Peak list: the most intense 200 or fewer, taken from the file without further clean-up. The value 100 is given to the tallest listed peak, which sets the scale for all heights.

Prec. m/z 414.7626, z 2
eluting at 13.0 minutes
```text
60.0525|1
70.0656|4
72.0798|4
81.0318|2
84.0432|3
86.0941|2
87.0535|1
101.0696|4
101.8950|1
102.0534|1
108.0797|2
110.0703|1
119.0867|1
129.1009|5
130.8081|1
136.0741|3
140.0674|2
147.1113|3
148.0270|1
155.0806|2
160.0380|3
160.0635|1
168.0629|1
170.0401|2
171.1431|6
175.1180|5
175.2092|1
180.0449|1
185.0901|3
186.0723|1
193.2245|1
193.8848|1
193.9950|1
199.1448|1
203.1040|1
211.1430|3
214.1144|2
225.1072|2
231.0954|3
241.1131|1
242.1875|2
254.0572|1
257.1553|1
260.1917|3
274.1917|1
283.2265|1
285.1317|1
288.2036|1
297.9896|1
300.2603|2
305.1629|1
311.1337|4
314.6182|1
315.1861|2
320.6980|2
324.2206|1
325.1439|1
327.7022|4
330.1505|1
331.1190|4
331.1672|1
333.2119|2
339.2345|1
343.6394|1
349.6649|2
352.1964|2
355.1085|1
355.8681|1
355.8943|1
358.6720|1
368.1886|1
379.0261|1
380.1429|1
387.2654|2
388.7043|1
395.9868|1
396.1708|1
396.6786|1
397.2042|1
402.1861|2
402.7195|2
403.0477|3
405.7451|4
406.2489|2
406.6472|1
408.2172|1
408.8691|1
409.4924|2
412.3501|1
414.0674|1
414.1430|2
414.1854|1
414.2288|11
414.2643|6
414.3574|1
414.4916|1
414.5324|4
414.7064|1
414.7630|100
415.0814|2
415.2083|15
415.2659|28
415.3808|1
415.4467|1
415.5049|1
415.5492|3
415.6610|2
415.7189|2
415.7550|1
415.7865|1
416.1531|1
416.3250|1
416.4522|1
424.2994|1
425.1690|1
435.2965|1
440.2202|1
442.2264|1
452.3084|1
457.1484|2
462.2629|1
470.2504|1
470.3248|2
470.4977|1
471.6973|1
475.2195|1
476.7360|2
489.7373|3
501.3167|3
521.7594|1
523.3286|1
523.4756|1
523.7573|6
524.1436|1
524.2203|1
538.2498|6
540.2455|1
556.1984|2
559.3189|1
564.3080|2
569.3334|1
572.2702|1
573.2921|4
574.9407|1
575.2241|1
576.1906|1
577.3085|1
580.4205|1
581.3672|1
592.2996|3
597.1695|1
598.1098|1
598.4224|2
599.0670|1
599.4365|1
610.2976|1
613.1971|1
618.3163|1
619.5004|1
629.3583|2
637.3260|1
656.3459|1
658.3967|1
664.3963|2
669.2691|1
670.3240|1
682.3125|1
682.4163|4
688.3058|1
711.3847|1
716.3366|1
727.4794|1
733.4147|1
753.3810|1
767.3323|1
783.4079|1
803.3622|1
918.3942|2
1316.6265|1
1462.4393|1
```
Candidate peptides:
- TEKPLLK (80%)
- TEKPIIK (10%)
I/L variants: identical fragment masses.
Matched peaks, assuming the first: {"70.0656": "imm(P)", "84.0432": "imm(E-H2O)", "86.0941": "imm(L/I)", "102.0534": "imm(E)", "129.1009": "y1-H2O", "147.1113": "y1", "203.1040": "a2", "231.0954": "b2", "260.1917": "y2", "470.3248": "y4", "569.3334": "b5", "598.4224": "y5", "664.3963": "b6-H2O", "682.4163": "b6", "727.4794": "y6"}

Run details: Derived from Morus alba. Digestion was done with trypsin. Instrument: 6550 iFunnel Q-TOF LC/MS (fragmentation by CID).